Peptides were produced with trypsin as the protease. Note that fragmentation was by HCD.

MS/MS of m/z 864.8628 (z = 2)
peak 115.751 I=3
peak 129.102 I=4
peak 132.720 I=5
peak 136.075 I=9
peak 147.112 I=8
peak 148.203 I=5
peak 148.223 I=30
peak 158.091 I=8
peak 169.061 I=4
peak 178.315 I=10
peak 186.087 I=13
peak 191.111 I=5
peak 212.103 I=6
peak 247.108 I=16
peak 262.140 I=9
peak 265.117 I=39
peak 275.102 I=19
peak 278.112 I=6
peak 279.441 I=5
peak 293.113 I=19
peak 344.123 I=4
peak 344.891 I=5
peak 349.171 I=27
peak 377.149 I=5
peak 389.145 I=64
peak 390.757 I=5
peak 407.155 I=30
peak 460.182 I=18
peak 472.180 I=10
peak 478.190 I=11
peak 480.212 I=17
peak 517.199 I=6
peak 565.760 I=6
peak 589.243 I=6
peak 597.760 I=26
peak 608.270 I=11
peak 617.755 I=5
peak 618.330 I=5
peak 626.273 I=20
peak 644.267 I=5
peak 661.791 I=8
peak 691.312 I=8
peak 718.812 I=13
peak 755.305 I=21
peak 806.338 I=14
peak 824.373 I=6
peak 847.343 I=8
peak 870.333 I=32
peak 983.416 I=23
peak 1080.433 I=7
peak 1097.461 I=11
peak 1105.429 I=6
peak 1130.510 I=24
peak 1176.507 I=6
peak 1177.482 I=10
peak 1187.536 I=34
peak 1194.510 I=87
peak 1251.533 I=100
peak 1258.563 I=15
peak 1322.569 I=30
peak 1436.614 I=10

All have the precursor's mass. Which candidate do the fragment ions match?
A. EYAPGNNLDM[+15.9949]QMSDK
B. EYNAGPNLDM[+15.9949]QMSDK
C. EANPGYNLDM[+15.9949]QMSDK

Candidate B, EYNAGPNLDM[+15.9949]QMSDK. Matched b and y ion counts: 12 for A, 20 for B and 9 for C.

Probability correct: 0.99
Peaks accounted for: y1-H2O = 129.102, imm. Y = 136.075, y1 = 147.112, internal NA-CO = 158.091, internal NA = 186.087, internal PN = 212.103, y2 = 262.140, a2 = 265.117, b2-H2O = 275.102, internal YN = 278.112, b2 = 293.113, y3 = 349.171, b3-H2O = 389.145, b3 = 407.155, b4-H2O = 460.182, b4 = 478.190, y4 = 480.212, b5-H2O = 517.199, y10-CH4SO(2+) = 565.760, y10-NH3(2+) = 589.243, y10(2+) = 597.760, y5 = 608.270, y11-NH3(2+) = 617.755, y11(2+) = 626.273, y12(2+) = 661.791, y6-CH4SO = 691.312, y13(2+) = 718.812, y6 = 755.305, y7-CH4SO = 806.338, y7 = 870.333, y8 = 983.416, y9-NH3 = 1080.433, y9 = 1097.461, y10-CH4SO = 1130.510, y10-H2O = 1176.507, y10-NH3 = 1177.482, y11-CH4SO = 1187.536, y10 = 1194.510, y11 = 1251.533, y12 = 1322.569, y13 = 1436.614